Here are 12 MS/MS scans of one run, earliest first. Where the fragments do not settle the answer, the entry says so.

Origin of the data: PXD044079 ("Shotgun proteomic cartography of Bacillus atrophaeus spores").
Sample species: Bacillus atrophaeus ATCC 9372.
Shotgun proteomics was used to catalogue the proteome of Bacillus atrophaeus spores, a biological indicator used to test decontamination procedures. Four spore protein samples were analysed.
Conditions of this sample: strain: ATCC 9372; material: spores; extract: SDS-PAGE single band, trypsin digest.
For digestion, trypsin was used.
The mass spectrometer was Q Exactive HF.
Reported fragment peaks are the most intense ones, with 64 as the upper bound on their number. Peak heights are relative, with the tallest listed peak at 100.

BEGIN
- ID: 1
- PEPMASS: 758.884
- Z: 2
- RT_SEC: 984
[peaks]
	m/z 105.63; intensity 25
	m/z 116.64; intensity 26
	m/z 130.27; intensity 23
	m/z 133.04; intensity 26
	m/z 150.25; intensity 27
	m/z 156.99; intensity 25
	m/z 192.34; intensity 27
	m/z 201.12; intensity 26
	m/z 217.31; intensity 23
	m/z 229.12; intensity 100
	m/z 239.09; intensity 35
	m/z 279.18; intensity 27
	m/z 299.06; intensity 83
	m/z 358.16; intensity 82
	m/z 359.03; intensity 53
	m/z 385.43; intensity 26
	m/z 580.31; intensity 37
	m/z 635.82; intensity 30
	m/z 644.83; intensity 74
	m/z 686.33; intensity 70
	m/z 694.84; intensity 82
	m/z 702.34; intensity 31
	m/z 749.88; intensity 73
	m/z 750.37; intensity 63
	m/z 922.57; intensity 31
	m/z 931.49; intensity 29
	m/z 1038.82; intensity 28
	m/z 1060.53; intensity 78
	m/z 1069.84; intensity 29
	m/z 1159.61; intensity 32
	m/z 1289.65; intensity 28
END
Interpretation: LDEVEEERKGANK, 0.90
Peak annotations: a2 (201.12) | b2 (229.12) | b3 (358.16) | y10²⁺ (580.31) | y11-H2O²⁺ (635.82) | y11²⁺ (644.83) | y12²⁺ (702.34) | prec-H2O²⁺ (749.88) | prec-NH3²⁺ (750.37) | y8 (931.49) | y9 (1060.53) | y10 (1159.61)

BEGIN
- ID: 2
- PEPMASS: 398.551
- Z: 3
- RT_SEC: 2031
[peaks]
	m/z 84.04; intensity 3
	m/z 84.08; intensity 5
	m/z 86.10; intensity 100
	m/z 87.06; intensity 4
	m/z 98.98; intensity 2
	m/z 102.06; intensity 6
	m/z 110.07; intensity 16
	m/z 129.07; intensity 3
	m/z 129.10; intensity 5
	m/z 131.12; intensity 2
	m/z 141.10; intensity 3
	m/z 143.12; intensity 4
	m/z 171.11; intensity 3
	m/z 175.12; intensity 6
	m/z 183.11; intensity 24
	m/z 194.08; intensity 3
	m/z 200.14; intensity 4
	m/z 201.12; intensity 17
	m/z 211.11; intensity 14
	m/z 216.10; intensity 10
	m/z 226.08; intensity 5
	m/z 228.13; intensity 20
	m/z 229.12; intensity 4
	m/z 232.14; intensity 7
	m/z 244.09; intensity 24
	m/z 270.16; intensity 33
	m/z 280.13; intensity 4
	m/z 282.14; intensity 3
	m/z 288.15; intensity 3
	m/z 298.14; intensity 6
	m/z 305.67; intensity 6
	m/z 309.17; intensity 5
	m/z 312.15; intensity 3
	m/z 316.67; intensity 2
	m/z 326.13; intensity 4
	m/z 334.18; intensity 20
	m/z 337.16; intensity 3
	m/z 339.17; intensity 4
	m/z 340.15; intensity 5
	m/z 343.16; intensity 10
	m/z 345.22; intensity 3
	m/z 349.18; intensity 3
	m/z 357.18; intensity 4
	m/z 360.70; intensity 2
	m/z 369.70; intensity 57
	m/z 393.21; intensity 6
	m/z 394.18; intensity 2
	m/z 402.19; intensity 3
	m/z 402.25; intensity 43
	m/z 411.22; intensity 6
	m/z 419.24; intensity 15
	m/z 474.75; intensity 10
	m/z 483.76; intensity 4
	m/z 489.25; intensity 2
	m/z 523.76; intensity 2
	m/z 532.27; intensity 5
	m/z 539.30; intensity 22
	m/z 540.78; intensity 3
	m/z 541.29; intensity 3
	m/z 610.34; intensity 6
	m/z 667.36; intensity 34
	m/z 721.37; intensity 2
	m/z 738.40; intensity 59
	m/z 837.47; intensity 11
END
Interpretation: LNEVAGAHGIGR, 0.99
Peak annotations: immonium E-H2O (84.04) | immonium L/I (86.10) | immonium N (87.06) | immonium E (102.06) | immonium H (110.07) | int AG (129.07) | int VA-CO (143.12) | int VA (171.11) | y1 (175.12) | a2 (200.14) | int EV-CO (201.12) | b2-NH3 (211.11) | int NE-CO (216.10) | int NE-H2O (226.08) | b2 (228.13) | int EV (229.12) | y2 (232.14) | int NE (244.09) | y5²⁺ (270.16) | y6²⁺ (305.67) | y7²⁺ (334.18) | int AGAH (337.16) | b3-H2O (339.17) | b3-NH3 (340.15) | int NEV (343.16) | y3 (345.22) | b3 (357.18) | y8²⁺ (369.70) | y4 (402.25) | y9²⁺ (419.24) | y10-H2O²⁺ (474.75) | y10²⁺ (483.76) | y11-NH3²⁺ (532.27) | y5 (539.30) | y11²⁺ (540.78) | y6 (610.34) | y7 (667.36) | y8-NH3 (721.37) | y8 (738.40) | y9 (837.47)

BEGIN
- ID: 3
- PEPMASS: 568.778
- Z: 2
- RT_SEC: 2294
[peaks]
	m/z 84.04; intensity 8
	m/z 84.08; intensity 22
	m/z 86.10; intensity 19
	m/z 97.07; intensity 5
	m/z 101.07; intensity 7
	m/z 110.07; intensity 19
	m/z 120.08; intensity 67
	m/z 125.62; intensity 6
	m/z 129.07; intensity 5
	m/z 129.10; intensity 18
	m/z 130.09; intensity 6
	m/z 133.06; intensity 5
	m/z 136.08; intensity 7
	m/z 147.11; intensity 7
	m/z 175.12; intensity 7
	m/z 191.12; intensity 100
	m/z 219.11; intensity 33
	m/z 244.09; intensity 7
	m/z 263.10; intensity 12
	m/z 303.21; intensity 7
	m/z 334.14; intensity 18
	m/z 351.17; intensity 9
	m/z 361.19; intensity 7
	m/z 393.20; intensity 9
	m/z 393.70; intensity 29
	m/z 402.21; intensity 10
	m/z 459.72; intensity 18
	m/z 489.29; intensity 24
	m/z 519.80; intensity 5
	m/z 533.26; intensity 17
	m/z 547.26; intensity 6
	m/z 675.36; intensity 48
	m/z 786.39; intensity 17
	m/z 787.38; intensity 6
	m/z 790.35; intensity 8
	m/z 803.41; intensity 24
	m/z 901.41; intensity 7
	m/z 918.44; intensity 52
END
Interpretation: no peptide assigned

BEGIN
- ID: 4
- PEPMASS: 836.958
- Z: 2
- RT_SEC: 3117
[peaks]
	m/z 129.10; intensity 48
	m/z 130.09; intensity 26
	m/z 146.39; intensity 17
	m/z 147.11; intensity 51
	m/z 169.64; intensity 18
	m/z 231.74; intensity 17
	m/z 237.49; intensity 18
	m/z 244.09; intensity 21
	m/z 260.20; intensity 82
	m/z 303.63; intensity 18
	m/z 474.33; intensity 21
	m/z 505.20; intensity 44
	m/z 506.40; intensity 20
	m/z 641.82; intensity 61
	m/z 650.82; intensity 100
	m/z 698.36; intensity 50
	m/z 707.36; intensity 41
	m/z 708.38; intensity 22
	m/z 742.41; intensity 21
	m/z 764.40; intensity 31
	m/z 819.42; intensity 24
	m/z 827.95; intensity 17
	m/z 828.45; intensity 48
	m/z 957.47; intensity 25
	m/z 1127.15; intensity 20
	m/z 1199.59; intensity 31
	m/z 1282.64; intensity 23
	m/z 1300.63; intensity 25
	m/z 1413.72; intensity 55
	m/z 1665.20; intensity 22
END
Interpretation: VKEGREEEIETIIK, 0.85; or another sequence or form, 0.15
Peak annotations: y1-H2O (129.10) | y1-NH3 (130.09) | y1 (147.11) | y2 (260.20) | y4 (474.33) | b11-H2O²⁺ (641.82) | b11²⁺ (650.82) | b12-H2O²⁺ (698.36) | b12²⁺ (707.36) | prec-H2O²⁺ (827.95) | prec-NH3²⁺ (828.45) | b8 (957.47) | b10 (1199.59) | b11-H2O (1282.64) | b11 (1300.63) | b12 (1413.72)

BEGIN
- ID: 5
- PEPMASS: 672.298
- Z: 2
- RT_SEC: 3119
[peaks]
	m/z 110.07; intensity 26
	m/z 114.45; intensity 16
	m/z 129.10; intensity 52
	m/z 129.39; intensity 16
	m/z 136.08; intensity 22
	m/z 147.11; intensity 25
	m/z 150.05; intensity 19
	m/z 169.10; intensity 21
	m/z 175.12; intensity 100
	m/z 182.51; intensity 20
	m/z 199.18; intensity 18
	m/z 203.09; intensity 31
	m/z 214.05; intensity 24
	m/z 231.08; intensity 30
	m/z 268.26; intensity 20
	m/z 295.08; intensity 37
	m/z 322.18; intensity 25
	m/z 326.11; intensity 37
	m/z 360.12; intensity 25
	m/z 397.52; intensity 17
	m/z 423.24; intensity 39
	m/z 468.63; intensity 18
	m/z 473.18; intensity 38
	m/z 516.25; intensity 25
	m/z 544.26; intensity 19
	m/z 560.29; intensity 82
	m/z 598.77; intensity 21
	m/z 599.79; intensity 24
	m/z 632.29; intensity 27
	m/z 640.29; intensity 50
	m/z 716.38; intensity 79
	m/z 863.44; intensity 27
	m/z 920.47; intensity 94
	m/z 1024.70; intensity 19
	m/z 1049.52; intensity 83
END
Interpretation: M(ox)M(ox)EGFGVHTFR, 0.99
Peak annotations: immonium H (110.07) | y1 (175.12) | b2-CH4SO (231.08) | b2 (295.08) | y2 (322.18) | b3-CH4SO (360.12) | y3 (423.24) | y9-H2O²⁺ (516.25) | y4 (560.29) | y10²⁺ (598.77) | prec-CH4SO²⁺ (640.29) | y6 (716.38) | y7 (863.44) | y8 (920.47) | y9 (1049.52)

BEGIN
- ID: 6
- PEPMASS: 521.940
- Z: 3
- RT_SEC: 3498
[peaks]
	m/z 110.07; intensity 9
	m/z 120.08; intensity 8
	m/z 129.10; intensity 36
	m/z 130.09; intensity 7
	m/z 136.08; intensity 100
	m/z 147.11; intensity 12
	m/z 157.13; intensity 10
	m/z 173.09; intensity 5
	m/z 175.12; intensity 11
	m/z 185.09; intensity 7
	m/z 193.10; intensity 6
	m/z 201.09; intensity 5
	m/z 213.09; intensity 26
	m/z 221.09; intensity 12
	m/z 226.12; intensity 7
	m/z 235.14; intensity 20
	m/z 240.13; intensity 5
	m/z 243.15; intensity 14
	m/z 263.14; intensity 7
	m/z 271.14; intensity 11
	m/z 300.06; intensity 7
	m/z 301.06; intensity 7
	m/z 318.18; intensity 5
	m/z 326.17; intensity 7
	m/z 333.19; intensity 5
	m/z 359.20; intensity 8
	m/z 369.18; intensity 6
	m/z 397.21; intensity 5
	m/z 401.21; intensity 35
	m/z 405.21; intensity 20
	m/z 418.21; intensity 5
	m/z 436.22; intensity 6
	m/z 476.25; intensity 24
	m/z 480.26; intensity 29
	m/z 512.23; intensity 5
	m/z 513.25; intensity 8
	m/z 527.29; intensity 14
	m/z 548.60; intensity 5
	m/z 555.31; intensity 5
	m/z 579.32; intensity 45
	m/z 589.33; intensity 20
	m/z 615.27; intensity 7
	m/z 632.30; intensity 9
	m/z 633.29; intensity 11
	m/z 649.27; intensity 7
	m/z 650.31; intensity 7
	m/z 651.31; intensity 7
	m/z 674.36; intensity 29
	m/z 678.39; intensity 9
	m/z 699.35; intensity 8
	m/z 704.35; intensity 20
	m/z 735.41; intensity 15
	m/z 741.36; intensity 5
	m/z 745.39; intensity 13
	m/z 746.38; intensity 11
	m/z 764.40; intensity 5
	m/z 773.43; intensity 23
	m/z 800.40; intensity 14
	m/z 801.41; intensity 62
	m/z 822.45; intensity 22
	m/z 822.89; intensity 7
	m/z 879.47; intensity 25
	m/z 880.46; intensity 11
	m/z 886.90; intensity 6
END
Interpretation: QKETYLPDLASGNK, 0.99
Peak annotations: b2-H2O²⁺ (120.08) | y1-H2O (129.10) | y1-NH3 (130.09) | immonium Y (136.08) | y1 (147.11) | b3-NH3²⁺ (185.09) | int PD (213.09) | b2-NH3 (240.13) | y2-H2O (243.15) | y3 (318.18) | int LPD (326.17) | b3-NH3 (369.18) | int PDLA (397.21) | y8²⁺ (401.21) | y4 (405.21) | y5 (476.25) | y6 (589.33) | b5-H2O (632.30) | b5-NH3 (633.29) | b5 (650.31) | y7 (704.35) | b6-H2O (745.39) | b6-NH3 (746.38) | y8 (801.41)
Another precursor seems to contribute: GGGVVFGPTPR, charge 2, m/z 522.29; its peaks: y1 (175.12) | b4 (271.14) | y5 (527.29) | y6 (674.36) | y7 (773.43)

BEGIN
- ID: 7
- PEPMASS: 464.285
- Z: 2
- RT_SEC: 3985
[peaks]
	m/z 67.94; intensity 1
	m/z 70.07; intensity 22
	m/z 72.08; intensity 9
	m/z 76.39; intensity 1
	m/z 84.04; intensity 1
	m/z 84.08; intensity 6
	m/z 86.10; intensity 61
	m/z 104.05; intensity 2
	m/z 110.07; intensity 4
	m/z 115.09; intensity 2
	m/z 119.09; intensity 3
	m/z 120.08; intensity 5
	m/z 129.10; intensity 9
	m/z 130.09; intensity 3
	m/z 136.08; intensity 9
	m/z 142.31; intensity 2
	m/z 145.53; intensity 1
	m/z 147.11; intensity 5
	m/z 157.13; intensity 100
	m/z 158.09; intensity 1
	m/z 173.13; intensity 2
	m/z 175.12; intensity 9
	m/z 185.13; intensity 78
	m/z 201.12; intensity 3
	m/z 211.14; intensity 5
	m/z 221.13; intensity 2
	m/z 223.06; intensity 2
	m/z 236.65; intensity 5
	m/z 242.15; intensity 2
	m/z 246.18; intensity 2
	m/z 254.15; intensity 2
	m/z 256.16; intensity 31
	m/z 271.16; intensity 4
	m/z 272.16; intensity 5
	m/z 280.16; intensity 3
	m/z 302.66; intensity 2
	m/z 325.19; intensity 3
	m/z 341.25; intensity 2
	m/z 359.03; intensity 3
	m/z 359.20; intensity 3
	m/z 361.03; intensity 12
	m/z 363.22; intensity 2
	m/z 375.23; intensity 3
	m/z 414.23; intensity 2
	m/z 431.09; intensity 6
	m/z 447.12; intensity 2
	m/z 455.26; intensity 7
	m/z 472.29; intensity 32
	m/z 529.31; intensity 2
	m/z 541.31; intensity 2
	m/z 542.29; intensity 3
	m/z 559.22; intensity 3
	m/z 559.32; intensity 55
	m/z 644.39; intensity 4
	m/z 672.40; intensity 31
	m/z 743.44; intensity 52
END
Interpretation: ALALSPSIR, 0.99
Peak annotations: immonium P (70.07) | immonium L/I (86.10) | a2 (157.13) | y1-NH3 (158.09) | int LS-CO (173.13) | y1 (175.12) | b2 (185.13) | int LS (201.12) | y4²⁺ (236.65) | int ALS-H2O (254.15) | b3 (256.16) | y5-H2O²⁺ (271.16) | int ALS (272.16) | y5²⁺ (280.16) | y7-H2O²⁺ (363.22) | y3 (375.23) | y4-NH3 (455.26) | y4 (472.29) | y5-H2O (541.31) | y5-NH3 (542.29) | y5 (559.32) | y6 (672.40) | y7 (743.44)

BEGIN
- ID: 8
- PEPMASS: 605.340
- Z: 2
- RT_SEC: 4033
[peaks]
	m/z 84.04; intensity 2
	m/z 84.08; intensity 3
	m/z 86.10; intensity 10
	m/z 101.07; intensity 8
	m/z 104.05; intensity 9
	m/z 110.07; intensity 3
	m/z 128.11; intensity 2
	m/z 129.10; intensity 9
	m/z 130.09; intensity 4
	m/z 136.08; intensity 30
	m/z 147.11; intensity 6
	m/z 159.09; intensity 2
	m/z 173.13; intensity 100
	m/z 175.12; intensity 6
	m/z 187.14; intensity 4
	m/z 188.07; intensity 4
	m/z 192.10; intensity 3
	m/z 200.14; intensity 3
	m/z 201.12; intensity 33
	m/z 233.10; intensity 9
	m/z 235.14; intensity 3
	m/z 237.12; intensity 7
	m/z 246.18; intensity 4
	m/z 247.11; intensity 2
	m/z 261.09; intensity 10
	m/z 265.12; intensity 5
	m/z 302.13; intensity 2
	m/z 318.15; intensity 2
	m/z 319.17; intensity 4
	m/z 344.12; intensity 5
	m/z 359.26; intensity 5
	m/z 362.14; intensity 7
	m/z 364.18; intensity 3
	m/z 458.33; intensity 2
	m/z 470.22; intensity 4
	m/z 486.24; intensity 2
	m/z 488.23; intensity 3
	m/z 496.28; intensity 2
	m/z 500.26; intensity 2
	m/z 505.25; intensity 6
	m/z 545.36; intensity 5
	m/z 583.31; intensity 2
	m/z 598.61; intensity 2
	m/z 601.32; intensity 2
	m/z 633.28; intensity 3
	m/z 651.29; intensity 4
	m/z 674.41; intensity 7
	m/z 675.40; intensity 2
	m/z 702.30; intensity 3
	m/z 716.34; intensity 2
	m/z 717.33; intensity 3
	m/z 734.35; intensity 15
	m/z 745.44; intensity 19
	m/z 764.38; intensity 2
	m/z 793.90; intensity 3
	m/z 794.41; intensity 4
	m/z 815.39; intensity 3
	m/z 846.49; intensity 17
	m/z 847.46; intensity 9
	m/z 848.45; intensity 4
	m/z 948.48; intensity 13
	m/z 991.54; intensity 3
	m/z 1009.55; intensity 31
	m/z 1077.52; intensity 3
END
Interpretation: TVYTAESVIVK, 0.99
Peak annotations: immonium E-H2O (84.04) | immonium K-NH3 (84.08) | immonium L/I (86.10) | y1-H2O (129.10) | y1-NH3 (130.09) | immonium Y (136.08) | y1 (147.11) | a2 (173.13) | b2 (201.12) | int YT-CO (237.12) | y2 (246.18) | int YT-H2O (247.11) | int YT (265.12) | int TAE (302.13) | y3 (359.26) | b3 (364.18) | y4 (458.33) | y9-H2O²⁺ (496.28) | y5 (545.36) | y6 (674.41) | y7 (745.44) | y8 (846.49) | y9-H2O (991.54) | y9 (1009.55)
Another precursor seems to contribute: METLQTWSGR, charge 2, m/z 604.79; its peaks: y1 (175.12) | b2 (261.09) | y3 (319.17) | b3 (362.14) | y4 (505.25) | y6 (734.35) | y8 (948.48) | y9 (1077.52)

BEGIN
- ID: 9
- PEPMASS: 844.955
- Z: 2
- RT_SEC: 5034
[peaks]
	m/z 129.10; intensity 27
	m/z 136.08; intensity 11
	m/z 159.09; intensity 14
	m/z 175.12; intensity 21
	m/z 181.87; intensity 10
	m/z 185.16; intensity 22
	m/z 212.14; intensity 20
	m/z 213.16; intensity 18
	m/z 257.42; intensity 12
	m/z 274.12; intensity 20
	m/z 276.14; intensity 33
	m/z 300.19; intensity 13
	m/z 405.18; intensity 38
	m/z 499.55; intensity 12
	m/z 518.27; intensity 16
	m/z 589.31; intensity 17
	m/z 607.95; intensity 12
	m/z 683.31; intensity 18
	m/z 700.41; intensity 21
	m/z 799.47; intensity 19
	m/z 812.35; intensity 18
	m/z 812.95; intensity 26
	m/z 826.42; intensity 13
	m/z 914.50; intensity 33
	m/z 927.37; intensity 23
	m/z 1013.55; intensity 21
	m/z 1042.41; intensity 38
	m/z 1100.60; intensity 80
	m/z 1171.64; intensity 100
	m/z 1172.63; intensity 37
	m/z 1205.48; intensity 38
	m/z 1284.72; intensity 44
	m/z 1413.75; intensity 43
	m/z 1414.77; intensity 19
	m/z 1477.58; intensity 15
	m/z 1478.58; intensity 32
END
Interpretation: M(ox)KEIASVDVANLINR, 0.99
Peak annotations: y1 (175.12) | b2-CH4SO (212.14) | b2 (276.14) | b3 (405.18) | b4 (518.27) | b5 (589.31) | y6 (700.41) | y7 (799.47) | prec-CH4SO²⁺ (812.95) | y8 (914.50) | y9 (1013.55) | y10 (1100.60) | y11 (1171.64) | y12 (1284.72) | y13 (1413.75)

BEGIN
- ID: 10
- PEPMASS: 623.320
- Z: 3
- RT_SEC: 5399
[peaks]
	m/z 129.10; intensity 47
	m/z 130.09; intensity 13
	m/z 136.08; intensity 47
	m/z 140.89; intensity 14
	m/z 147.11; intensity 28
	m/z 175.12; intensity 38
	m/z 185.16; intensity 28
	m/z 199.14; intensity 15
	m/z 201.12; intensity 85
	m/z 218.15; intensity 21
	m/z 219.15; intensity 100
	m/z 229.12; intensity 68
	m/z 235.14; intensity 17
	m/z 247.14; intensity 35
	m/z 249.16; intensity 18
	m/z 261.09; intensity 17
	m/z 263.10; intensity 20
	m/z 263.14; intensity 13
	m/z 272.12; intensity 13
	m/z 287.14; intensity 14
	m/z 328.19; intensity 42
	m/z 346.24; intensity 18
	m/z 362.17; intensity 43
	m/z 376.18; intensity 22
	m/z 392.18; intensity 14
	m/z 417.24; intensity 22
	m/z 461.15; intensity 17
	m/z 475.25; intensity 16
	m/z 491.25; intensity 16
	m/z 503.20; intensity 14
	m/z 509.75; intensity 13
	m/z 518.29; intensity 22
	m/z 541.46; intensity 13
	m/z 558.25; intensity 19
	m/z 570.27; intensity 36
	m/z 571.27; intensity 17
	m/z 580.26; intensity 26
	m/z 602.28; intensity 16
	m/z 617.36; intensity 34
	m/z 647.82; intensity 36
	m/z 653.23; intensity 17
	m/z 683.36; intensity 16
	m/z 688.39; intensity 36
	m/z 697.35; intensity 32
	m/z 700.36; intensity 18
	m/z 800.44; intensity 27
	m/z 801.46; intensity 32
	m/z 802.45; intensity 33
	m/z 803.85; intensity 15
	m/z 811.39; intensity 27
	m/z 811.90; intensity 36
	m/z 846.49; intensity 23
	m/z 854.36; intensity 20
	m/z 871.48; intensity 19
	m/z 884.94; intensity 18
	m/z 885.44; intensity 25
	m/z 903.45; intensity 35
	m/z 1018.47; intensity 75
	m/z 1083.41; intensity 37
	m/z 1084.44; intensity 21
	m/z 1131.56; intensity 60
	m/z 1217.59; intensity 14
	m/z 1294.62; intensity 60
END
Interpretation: VFDLVYLDEQQGDKAK, 0.99
Peak annotations: y1-H2O (129.10) | y1-NH3 (130.09) | immonium Y (136.08) | y1 (147.11) | y2-NH3 (201.12) | y2 (218.15) | a2 (219.15) | int DL (229.12) | b2 (247.14) | int FD (263.10) | int DLV (328.19) | y3 (346.24) | b3 (362.17) | int YLD (392.18) | b4 (475.25) | int DLVY (491.25) | y9²⁺ (509.75) | y5 (518.29) | y11²⁺ (647.82) | y12²⁺ (697.35) | y14²⁺ (811.39) | y14²⁺ 13C (811.90) | y15²⁺ (884.94) | y8-H2O (885.44) | y8 (903.45) | y9 (1018.47) | y10 (1131.56) | y11 (1294.62)

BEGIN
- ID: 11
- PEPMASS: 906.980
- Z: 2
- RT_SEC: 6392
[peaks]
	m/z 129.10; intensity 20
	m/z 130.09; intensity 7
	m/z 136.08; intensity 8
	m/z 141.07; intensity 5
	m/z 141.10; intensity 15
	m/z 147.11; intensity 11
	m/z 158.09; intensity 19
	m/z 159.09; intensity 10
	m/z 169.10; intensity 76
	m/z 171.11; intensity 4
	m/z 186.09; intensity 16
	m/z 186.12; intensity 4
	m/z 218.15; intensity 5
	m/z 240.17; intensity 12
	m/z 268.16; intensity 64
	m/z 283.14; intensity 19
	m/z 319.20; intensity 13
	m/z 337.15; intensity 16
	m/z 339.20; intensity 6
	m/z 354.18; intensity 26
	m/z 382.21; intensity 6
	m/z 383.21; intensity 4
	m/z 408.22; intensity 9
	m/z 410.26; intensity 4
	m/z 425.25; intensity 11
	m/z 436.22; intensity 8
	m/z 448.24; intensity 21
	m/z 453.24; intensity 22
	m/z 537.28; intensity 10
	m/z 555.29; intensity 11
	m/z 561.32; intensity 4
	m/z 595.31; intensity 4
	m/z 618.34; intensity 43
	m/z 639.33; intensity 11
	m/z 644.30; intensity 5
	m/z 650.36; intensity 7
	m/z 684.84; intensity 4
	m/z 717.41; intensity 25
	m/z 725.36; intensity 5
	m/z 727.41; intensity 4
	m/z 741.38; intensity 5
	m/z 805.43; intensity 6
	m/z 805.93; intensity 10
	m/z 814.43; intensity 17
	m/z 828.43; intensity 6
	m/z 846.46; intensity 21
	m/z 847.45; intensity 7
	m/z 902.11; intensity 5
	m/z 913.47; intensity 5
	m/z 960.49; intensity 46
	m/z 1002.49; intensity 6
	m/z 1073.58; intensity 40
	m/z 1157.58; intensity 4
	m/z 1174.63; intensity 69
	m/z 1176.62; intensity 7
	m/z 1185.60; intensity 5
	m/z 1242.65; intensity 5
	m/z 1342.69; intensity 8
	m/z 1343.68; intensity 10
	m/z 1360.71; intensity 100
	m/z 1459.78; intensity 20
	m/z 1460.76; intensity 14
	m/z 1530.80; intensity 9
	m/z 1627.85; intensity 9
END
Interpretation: NAPAVWTLNEVGIETAK, 0.99
Peak annotations: y1-H2O (129.10) | y1-NH3 (130.09) | int AP-CO (141.10) | y1 (147.11) | a2 (158.09) | immonium W (159.09) | int AP (169.10) | int AV (171.11) | b2 (186.09) | y2 (218.15) | int PAV (268.16) | b3 (283.14) | y3 (319.20) | b4-NH3 (337.15) | int APAV (339.20) | b4 (354.18) | a5 (425.25) | b5-NH3 (436.22) | y4 (448.24) | b5 (453.24) | int PAVWT (555.29) | y5 (561.32) | y6 (618.34) | b6 (639.33) | y7 (717.41) | y15-H2O²⁺ (805.43) | y15-NH3²⁺ (805.93) | y15²⁺ (814.43) | y8 (846.46) | y9 (960.49) | y10 (1073.58) | y11 (1174.63) | y12-H2O (1342.69) | y12-NH3 (1343.68) | y12 (1360.71) | y13 (1459.78) | y14 (1530.80) | y15 (1627.85)

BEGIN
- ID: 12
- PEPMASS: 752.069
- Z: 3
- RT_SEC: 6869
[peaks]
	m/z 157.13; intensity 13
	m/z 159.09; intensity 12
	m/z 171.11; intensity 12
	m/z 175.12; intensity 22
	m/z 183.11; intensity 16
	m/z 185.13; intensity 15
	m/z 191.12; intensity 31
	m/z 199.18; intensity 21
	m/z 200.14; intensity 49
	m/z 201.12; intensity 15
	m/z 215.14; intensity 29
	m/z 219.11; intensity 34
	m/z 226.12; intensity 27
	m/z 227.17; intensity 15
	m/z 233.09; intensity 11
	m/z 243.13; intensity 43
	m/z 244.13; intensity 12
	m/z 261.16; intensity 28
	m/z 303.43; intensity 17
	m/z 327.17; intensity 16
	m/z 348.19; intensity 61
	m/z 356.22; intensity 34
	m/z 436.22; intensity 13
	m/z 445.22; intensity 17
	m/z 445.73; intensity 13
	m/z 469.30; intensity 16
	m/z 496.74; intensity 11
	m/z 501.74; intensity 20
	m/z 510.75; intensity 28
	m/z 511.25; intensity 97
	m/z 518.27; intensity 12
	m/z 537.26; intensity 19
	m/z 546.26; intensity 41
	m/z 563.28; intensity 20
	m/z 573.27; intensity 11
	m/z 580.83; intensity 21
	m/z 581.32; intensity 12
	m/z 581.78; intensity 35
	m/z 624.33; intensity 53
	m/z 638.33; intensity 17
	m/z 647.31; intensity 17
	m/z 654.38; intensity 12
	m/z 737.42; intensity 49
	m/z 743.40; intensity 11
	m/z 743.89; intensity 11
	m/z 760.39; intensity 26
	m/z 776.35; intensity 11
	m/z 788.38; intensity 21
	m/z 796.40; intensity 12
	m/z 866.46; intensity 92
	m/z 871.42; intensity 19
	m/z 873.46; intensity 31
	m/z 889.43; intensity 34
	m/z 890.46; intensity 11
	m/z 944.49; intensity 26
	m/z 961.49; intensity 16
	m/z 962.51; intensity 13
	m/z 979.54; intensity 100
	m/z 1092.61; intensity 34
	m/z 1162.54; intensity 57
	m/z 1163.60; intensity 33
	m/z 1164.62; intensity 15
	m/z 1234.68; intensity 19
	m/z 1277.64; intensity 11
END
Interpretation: FAEKSPQTMAAIIELLYSNK, 0.90
Peak annotations: int AI-CO (157.13) | int AI (185.13) | a2 (191.12) | int II-CO (199.18) | int IE-CO (215.14) | b2 (219.11) | int PQ (226.12) | int II (227.17) | int TM (233.09) | int IE (243.13) | y2-NH3 (244.13) | y2 (261.16) | int PQT (327.17) | y3 (348.19) | int IIE (356.22) | b8-H2O²⁺ (436.22) | b8²⁺ (445.22) | int IIEL (469.30) | b9-H2O²⁺ (501.74) | b9²⁺ (510.75) | y4 (511.25) | b10-H2O²⁺ (537.26) | b10²⁺ (546.26) | b5 (563.28) | b11-NH3²⁺ (573.27) | b11²⁺ (581.78) | y5 (624.33) | b12²⁺ (638.33) | y6 (737.42) | b7 (788.38) | y7 (866.46) | b8-H2O (871.42) | b8 (889.43) | y8-NH3 (962.51) | y8 (979.54) | y9 (1092.61) | b11 (1162.54) | y11 (1234.68)